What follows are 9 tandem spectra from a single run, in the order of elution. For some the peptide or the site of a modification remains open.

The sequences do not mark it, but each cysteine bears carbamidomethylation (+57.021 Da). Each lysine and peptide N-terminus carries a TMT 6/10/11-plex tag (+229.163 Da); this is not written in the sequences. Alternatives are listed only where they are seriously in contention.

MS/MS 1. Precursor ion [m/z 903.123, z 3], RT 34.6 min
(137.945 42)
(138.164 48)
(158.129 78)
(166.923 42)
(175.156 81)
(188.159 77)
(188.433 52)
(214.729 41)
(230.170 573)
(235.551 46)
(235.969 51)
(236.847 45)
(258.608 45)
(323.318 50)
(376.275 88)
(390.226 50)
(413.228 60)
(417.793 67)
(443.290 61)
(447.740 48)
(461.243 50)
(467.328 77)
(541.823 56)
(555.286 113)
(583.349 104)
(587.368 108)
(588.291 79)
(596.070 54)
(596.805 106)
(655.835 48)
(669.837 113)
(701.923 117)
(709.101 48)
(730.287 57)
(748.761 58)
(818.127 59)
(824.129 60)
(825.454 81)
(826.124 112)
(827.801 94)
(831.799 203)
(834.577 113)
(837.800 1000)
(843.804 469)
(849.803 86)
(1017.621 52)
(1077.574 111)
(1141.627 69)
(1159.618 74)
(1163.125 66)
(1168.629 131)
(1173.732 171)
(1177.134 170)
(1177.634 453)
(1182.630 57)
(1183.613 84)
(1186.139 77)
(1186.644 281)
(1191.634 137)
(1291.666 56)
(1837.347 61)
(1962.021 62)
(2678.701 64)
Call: GRASSHS(+79.97)SQTQGGGS(+79.97)VTKK
Confidence: fairly high
Molecular formula: C97[13C]12H188N31[15N]3O41P2
Taxon: Homo sapiens
Matched peaks: 230.170 tag ion; 1173.732 y8-H3PO4; 701.923 y10-H3PO4^2; 669.837 b11-H3PO4^2; 555.286 b9-H3PO4^2; 834.577 y3; 587.368 y8-H3PO4^2; 583.349 b4-H2O; 376.275 y1; 825.454 b6; 467.328 y4^2; 417.793 y3^2; 443.290 b2; 413.228 b6^2; 541.823 y5-H2O^2; 447.740 b7-H3PO4^2

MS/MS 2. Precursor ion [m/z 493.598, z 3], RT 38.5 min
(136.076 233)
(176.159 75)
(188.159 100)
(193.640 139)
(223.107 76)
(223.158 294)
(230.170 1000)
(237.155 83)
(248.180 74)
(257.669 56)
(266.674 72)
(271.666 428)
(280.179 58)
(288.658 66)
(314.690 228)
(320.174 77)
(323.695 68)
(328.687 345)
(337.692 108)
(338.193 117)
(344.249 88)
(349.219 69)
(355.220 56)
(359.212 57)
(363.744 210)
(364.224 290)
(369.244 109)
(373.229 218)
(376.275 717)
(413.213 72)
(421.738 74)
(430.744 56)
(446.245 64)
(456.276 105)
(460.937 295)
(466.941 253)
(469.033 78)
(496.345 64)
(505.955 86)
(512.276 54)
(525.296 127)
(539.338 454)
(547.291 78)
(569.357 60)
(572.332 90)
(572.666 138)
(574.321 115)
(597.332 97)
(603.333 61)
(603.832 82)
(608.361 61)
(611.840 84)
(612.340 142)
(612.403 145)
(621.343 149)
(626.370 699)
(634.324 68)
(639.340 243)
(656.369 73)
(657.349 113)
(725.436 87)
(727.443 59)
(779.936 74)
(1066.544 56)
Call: RSS(+79.97)NVSYK
Confidence: high
Molecular formula: C55[13C]8H106N15[15N]2O21P
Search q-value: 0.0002
Taxon: Homo sapiens
Matched peaks: 230.170 tag ion; 376.275 y1; 626.370 y3; 539.338 y2; 271.666 b3-H3PO4^2; 328.687 b4-H3PO4^2; 460.937 p-H3PO4^3; 136.076 Imm-Y; 193.640 b1^2; 456.276 b2-NH3; 725.436 y4; 237.155 b2^2; 421.738 b6-H3PO4^2; 656.369 b4-H3PO4; 608.361 y3-H2O

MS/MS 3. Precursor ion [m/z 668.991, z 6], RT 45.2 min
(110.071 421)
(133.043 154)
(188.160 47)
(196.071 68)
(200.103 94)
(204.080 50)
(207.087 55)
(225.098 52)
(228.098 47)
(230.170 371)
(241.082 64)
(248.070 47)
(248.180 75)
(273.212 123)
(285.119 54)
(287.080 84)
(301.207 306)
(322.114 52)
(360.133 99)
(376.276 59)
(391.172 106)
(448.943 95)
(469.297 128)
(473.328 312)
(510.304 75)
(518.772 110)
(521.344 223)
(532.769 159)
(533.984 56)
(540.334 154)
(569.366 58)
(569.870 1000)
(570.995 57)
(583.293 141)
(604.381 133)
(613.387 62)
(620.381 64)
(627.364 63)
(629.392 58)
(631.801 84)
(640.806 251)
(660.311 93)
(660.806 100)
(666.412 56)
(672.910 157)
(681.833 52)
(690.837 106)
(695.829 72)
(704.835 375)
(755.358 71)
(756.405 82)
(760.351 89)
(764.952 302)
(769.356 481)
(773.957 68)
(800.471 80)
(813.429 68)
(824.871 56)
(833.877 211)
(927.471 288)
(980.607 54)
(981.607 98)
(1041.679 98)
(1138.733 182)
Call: APAASEGNHTDGAEEAAGSCAQAPSHS(+79.97)PPNKPK
Confidence: fairly high
Molecular formula: C156[13C]12H266N46[15N]3O60PS
Taxon: Homo sapiens
Matched peaks: 569.870 y6^2; 769.356 b14^2; 110.071 Imm-H; 704.835 b13^2; 230.170 tag ion; 473.328 y2; 301.207 b1; 764.952 y10-H3PO4^2; 927.471 b8; 640.806 b11^2; 521.344 y5^2; 833.877 b15^2; 1138.733 y6; 532.769 b9^2; 672.910 y8-H3PO4^2; 133.043 Imm-C(cam); 540.334 b4; 583.293 b10^2; 604.381 y7-H3PO4^2; 469.297 b3; 273.212 a1; 660.806 b12-NH3^2; 360.133 int. CAQ; 1041.679 y5; 200.103 int. AQ; 660.311 b12-H2O^2; 760.351 b14-H2O^2; 631.801 b11-H2O^2; 756.405 b6; 800.471 y11-H3PO4^2; 695.829 b13-H2O^2; 813.429 b7; 627.364 b5; 376.276 y1; 824.871 b15-H2O^2; 666.412 int. PPNK; 207.087 int. SH-H2O; 225.098 int. SH; 248.070 int. SC

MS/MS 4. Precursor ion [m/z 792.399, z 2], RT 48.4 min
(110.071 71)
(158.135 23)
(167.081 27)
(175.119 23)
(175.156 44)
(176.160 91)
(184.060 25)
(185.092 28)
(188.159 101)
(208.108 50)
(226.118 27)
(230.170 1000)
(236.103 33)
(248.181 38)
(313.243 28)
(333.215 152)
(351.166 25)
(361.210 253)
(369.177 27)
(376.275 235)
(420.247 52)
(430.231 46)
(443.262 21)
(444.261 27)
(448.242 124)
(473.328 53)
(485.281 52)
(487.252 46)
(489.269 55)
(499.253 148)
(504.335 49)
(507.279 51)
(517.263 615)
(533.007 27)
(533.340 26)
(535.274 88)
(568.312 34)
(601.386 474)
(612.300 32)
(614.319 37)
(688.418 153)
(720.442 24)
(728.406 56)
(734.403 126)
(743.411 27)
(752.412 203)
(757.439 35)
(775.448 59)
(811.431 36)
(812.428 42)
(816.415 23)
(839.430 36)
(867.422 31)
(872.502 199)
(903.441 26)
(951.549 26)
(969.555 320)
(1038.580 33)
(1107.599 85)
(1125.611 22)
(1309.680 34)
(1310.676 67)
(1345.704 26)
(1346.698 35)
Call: MSS(+79.97)PPSSPQK
Confidence: high
Molecular formula: C59[13C]8H113N14[15N]2O23PS
Taxon: Homo sapiens
Matched peaks: 230.170 tag ion; 517.263 b3-H3PO4; 601.386 y3; 969.555 y7; 361.210 b1; 376.275 y1; 872.502 y6; 688.418 y4; 333.215 a1; 448.242 b2; 775.448 y5; 420.247 a2; 485.281 y7^2; 504.335 y2; 430.231 b2-H2O; 614.319 b4-H3PO4; 757.439 y5-H2O; 1038.580 y8-H3PO4; 612.300 y9^2; 185.092 int. PS; 226.118 int. PQ; 369.177 int. PPSS; 743.411 p-H3PO4^2; 167.081 int. PS-H2O; 951.549 y7-H2O; 1125.611 y9-H3PO4

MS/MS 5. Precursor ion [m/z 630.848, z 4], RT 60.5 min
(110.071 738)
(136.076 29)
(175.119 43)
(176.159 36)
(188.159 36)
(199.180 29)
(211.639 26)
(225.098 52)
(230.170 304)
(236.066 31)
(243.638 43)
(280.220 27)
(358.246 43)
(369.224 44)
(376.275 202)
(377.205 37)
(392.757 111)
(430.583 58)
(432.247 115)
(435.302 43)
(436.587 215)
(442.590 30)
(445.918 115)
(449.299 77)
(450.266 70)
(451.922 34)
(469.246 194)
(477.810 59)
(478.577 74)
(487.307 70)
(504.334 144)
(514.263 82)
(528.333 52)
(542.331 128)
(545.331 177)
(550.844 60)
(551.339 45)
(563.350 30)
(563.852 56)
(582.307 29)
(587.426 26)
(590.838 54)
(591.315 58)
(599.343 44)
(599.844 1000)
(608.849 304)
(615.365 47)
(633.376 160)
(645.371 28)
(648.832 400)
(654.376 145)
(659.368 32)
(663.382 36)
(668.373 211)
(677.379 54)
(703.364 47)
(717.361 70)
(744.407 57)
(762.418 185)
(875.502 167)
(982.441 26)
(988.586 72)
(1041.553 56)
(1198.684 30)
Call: KQS(+79.97)LGEDHVILEEQK
Confidence: high
Molecular formula: C99[13C]12H186N24[15N]3O36P
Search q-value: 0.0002
Taxon: Homo sapiens
Matched peaks: 599.844 b7-H3PO4^2; 110.071 Imm-H; 648.832 b7^2; 230.170 tag ion; 668.373 b8-H3PO4^2; 376.275 y1; 762.418 y4; 875.502 y5; 633.376 y3; 504.334 y2; 542.331 b6-H3PO4^2; 392.757 b3-H3PO4^2; 449.299 b4-H3PO4^2; 478.577 b8^3; 988.586 y6; 487.307 y2-NH3; 717.361 b8^2; 477.810 b5-H3PO4^2; 591.315 b6^2; 744.407 y4-H2O; 615.365 y3-H2O; 358.246 b2^2; 1198.684 b7-H3PO4; 587.426 b1

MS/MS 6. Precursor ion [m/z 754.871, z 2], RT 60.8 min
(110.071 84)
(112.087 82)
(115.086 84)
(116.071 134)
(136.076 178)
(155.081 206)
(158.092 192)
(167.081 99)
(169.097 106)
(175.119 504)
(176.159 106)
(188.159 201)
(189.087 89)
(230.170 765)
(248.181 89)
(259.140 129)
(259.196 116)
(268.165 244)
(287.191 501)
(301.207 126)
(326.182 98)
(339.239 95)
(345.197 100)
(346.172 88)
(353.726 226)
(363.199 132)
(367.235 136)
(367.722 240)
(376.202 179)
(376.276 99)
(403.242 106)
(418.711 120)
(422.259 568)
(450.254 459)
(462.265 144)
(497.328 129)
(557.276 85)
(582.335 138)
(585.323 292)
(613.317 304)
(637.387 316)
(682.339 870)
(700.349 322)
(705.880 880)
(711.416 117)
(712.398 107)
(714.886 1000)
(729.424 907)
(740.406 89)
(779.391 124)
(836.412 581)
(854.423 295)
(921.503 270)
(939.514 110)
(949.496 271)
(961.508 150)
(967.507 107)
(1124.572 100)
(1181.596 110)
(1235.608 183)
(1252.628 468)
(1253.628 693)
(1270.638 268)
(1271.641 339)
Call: GYYS(+79.97)PGIVSTR
Confidence: high
Molecular formula: C62[13C]4H103N15[15N]O22P
Taxon: Homo sapiens
Matched peaks: 729.424 y7; 705.880 p-H3PO4^2; 682.339 b4-H3PO4; 230.170 tag ion; 836.412 b6-H3PO4; 422.259 a2; 175.119 y1; 287.191 b1; 450.254 b2; 613.317 b3; 585.323 a3; 949.496 b7-H3PO4; 268.165 int. PGI; 155.081 int. PG; 158.092 y1-NH3; 136.076 Imm-Y; 961.508 y9-H3PO4; 462.265 y4; 367.235 int. PGIV; 363.199 y3; 259.140 y2-NH3; 779.391 b5-H3PO4; 711.416 y7-H2O; 259.196 a1; 712.398 y7-NH3; 1124.572 y10-H3PO4; 189.087 int. ST; 346.172 y3-NH3; 112.087 Imm-R-NH3

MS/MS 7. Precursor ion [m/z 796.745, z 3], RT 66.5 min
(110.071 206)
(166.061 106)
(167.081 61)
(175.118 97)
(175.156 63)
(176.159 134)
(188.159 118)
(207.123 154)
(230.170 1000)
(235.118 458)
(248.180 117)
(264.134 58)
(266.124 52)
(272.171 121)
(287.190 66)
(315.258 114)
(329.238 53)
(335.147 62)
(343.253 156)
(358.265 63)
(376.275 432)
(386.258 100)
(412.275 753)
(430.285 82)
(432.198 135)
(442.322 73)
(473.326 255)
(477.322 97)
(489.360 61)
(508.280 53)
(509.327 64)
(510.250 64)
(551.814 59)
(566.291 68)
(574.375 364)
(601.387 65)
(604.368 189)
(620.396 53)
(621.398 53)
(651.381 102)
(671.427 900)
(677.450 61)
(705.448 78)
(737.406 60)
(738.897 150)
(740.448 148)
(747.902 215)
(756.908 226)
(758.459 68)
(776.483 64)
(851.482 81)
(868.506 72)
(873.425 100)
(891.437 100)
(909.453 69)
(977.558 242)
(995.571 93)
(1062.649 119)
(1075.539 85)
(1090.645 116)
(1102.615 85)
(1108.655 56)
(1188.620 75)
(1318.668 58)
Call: LS(+79.97)PPVASGGIPHQS(+79.97)PPTK
Confidence: high
Molecular formula: C95[13C]8H170N24[15N]2O34P2
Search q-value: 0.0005
Taxon: Homo sapiens
Matched peaks: 230.170 tag ion; 671.427 y4; 412.275 b2-H3PO4; 235.118 int. PH; 376.275 y1; 574.375 y3; 977.558 b9-H3PO4; 110.071 Imm-H; 343.253 b1; 207.123 int. PH-CO; 740.448 y5-H3PO4; 1090.645 b10-H3PO4; 315.258 a1; 477.322 y2; 1075.539 b9; 1102.615 y8-H3PO4; 705.448 b5-H3PO4; 1188.620 b10; 868.506 y6-H3PO4; 510.250 b2; 776.483 b6-H3PO4; 509.327 b3-H3PO4; 358.265 y1-H2O; 551.814 y8-H3PO4^2; 266.124 int. HQ

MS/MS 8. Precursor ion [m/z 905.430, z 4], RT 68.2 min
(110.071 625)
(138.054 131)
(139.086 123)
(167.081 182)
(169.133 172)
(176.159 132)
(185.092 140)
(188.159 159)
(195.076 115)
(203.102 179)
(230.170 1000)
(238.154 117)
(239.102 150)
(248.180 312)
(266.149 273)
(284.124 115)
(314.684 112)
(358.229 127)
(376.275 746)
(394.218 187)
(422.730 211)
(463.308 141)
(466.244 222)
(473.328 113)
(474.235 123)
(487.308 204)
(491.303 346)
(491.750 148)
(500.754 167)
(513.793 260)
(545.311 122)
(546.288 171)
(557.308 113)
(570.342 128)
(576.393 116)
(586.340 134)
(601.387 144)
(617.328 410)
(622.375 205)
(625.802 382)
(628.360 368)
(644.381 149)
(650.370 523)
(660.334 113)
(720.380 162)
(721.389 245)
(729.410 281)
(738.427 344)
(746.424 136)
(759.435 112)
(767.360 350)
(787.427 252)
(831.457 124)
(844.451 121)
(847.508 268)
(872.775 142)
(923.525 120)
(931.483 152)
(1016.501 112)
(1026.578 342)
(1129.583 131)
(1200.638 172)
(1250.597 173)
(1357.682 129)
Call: SLGYHGSSYS(+79.97)PEGVEPVS(+79.97)PVSSPSLTHDK
Confidence: low
Other contenders: SLGYHGSS(+79.97)YSPEGVEPVS(+79.97)PVSSPSLTHDK (low)
The site of the modification is ambiguous.
Taxon: Homo sapiens
Matched peaks, taking the likeliest candidate: 230.170 tag ion; 376.275 y1; 110.071 Imm-H; 650.370 b4; 625.802 b10-H3PO4^2; 628.360 y3; 767.360 b13-H3PO4^2; 491.303 y2; 1026.578 y7; 729.410 y4; 513.793 y7^2; 787.427 b5; 466.244 b7^2; 422.730 b6^2; 622.375 a4; 487.308 b3; 394.218 b5^2; 167.081 int. SP-H2O; 1250.597 b10-H3PO4; 1200.638 y9; 500.754 b8-H2O^2; 931.483 b7; 185.092 int. SP; 831.457 y14-H3PO4^2; 844.451 b6; 284.124 int. PEG; 557.308 y8^2; 314.684 y3^2; 759.435 a5

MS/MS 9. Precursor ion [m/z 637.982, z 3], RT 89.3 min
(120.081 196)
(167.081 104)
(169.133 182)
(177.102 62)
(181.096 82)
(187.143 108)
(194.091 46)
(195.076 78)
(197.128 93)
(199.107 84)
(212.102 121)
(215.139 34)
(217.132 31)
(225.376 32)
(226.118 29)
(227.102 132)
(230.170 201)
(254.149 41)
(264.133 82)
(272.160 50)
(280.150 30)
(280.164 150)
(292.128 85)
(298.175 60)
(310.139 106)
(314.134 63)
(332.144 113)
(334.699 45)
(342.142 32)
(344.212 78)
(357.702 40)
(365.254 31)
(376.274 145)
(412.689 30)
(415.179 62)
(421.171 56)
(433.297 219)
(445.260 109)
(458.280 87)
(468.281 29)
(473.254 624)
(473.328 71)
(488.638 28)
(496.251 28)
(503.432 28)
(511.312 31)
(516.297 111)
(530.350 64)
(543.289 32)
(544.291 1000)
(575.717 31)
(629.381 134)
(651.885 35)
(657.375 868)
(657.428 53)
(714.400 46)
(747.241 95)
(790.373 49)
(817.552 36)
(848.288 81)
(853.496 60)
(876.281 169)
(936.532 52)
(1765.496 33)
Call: NEALPVTLGFQT(+79.97)PES
Confidence: fairly high
Other contenders: NEALPVT(+79.97)LGFQTPES (very low)
The site of the modification is ambiguous.
Molecular formula: C79[13C]4H132N18[15N]O30P
Taxon: Homo sapiens
Matched peaks, taking the likeliest candidate: 544.291 b3; 657.375 b4; 473.254 b2; 230.170 tag ion; 120.081 Imm-F; 169.133 int. PV-CO; 280.164 int. PVT-H2O; 629.381 a4; 227.102 int. PE; 332.144 y3; 516.297 a3; 445.260 a2; 187.143 int. TL-CO; 197.128 int. PV; 199.107 int. PE-CO; 344.212 b1; 314.134 y3-H2O; 415.179 y4-H3PO4; 853.496 b6; 298.175 int. PVT; 936.532 b7-H2O; 272.160 int. TLG; 254.149 int. TLG-H2O; 215.139 int. TL; 468.281 int. PVTLG

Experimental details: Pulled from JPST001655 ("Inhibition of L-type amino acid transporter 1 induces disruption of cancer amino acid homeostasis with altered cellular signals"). The sample was sourced from Homo sapiens. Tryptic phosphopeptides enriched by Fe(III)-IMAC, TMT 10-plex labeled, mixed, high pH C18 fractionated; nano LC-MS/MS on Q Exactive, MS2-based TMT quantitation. Experimental condition: material: biliary tract cancer cells; strain: KKU-213; time: 30 min; extract: Fe(III)-IMAC phosphopeptide enrichment. The protease here was trypsin. Data acquired on Q Exactive.